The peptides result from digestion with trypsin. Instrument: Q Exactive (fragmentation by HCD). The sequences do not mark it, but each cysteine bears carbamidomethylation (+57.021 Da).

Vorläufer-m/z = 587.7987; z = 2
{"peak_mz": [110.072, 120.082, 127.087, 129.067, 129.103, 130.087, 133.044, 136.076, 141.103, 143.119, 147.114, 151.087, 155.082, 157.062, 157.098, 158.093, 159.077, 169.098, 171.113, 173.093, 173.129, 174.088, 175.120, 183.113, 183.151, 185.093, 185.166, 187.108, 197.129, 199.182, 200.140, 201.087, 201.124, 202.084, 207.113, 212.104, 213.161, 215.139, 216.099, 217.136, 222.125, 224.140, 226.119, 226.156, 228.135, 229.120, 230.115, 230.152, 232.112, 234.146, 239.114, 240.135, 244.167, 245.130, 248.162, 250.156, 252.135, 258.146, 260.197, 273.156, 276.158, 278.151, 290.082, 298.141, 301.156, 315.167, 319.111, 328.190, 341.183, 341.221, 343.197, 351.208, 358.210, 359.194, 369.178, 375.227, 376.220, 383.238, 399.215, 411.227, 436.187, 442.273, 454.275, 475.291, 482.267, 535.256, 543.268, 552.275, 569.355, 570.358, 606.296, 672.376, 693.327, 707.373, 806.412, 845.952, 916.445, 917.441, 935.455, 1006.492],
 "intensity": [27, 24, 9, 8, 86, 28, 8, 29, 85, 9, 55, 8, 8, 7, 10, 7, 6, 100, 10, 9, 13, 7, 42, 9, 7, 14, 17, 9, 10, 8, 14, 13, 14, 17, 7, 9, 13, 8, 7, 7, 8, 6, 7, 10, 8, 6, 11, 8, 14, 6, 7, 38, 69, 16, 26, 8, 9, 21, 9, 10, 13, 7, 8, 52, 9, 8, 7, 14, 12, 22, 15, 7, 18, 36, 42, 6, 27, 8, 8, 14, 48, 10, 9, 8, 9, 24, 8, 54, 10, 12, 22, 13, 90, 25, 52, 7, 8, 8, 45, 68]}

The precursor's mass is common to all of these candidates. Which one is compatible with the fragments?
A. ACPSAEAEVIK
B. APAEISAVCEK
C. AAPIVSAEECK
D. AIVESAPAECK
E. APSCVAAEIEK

B

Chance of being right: 0.99
Interpreted peaks: {"b(2)": 169.10, "y(6)": 693.33, "y(1)-H2O": 129.10, "a(2)": 141.10, "y(9)": 1006.49, "y(1)": 147.11, "y(10)^2": 552.28, "y(7)": 806.41, "int. PAE": 298.14, "y(3)": 436.19, "y(8)": 935.46, "b(4)": 369.18, "b(3)": 240.14, "y(1)-NH3": 130.09, "y(4)": 535.26, "y(5)": 606.30, "y(2)-H2O": 258.15, "int. IS": 201.12, "int. PAEI": 411.23, "y(2)": 276.16, "int. IS-CO": 173.13, "int. AE": 201.09, "a(4)": 341.18, "int. AV": 171.11, "int. IS-H2O": 183.11, "int. AE-CO": 173.09, "int. AV-CO": 143.12, "b(5)": 482.27, "b(2)-H2O": 151.09, "y(10)-H2O^2": 543.27, "imm C(cam)": 133.04, "y(8)-H2O": 917.44, "b(3)-H2O": 222.13, "int. CE": 290.08, "int. SA": 159.08}